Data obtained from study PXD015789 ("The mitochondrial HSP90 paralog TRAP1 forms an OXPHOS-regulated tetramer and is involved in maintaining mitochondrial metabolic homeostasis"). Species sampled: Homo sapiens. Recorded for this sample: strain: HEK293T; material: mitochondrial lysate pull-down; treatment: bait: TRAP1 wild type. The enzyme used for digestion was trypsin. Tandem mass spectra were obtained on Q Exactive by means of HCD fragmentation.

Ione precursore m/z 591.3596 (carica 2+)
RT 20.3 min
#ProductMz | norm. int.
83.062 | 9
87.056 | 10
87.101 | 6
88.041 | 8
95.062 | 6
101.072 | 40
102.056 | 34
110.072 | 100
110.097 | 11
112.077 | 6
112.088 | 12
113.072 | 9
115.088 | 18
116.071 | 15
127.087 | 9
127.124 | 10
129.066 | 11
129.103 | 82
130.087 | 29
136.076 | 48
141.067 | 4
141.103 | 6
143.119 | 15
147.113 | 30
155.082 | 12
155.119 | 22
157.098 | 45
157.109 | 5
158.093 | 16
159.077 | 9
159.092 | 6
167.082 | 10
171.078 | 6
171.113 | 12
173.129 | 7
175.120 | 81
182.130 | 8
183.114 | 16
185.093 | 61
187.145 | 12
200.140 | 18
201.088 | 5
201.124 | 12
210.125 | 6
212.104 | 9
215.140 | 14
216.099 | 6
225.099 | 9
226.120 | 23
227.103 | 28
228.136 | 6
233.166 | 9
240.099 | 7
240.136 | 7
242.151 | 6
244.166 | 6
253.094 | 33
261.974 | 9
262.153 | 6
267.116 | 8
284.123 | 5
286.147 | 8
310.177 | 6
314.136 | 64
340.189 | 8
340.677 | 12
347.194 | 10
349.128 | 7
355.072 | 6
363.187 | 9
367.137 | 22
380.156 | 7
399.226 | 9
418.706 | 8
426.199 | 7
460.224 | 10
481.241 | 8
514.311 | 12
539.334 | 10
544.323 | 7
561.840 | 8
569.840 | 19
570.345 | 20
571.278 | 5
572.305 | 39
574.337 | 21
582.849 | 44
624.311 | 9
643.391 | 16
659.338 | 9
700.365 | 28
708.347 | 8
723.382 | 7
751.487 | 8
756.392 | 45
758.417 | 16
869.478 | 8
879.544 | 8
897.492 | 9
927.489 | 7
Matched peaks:
  88.041 immonium D
  101.072 immonium Q
  112.088 immonium R-NH3
  127.124 a1+
  155.119 b1+
  157.109 y1-H2O+
  158.093 y1-NH3+
  175.120 y1+
  514.311 y8++
  539.334 b4+
  544.323 y4+
  582.849 parent-NH3++
  643.391 y5+
  751.487 b6+
  758.417 y6+
  879.544 b7+
  897.492 y7-NH3+
Best match: (+26.02)-KLRDVLQQR
Confidence: 45%